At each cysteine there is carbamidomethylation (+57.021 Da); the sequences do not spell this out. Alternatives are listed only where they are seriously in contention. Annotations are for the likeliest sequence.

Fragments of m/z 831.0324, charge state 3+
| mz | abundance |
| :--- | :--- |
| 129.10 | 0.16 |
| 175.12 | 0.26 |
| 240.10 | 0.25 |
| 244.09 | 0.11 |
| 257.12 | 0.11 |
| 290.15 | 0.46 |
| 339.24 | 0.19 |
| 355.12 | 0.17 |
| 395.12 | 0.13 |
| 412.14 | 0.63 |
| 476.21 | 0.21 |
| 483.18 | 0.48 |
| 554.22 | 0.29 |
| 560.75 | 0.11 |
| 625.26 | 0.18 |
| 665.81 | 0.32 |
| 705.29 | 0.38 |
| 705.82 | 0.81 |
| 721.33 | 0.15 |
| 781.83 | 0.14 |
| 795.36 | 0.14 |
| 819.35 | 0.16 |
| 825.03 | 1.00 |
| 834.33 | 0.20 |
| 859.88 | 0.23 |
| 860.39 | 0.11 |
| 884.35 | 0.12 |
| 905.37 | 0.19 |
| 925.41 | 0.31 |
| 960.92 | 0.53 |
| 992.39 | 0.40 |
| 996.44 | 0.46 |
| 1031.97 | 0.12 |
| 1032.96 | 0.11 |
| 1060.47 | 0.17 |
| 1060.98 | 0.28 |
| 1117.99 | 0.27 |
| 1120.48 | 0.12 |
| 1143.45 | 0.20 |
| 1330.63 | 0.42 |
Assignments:
| m/z | ion |
|---|---|
| 175.12 | y1 |
| 290.15 | y2 |
| 476.21 | y4 |
| 705.29 | y7 |
| 834.33 | y8 |
| 905.37 | y9 |
| 992.39 | y10 |
| 1120.48 | y11 |
| 560.75 | y11^2 |
| 1330.63 | y13 |
| 665.81 | y13^2 |
| 795.36 | y15^2 |
| 859.88 | y16^2 |
| 925.41 | y17^2 |
| 960.92 | y18^2 |
| 996.44 | y19^2 |
| 1031.97 | y20^2 |
| 1060.47 | y21^2 |
| 1117.99 | y22^2 |
| 257.12 | b2 |
| 721.33 | y14-NH3^2 |
| 240.10 | b2-NH3 |
| 355.12 | b3-NH3 |
| 412.14 | b4-NH3 |
| 483.18 | b5-NH3 |
| 554.22 | b6-NH3 |
| 625.26 | b7-NH3 |
| 884.35 | b9-H2O |
| 1143.45 | b11-H2O |
| 825.03 | p-H2O^3 |
| 244.09 | int. QD |
| 339.24 | int. PLK |
| 1060.98 | y21^2+i |
Best hit: QQDGAAAMEMQPLKSAEGGDADDR
Reliability: 0.99
Alternative assignments: none in contention
PTMs: none; Molecular formula: C98H159N31O41S2; Calculated mass: 2490.0751 Da; Precursor mass error: +0.1 ppm; Matched intensity: 85%; Bond coverage: 17 of 23; Source protein: Plasma membrane calcium-transporting ATPase 2 (ATP2B2, Q01814); Organism: Homo sapiens; Stretches of unproven order: M10-Q11, P12-L13, G18-D20, A21-D22

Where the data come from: The sample was sourced from Homo sapiens. The proteins were cleaved with trypsin. Fragmentation was done with HCD.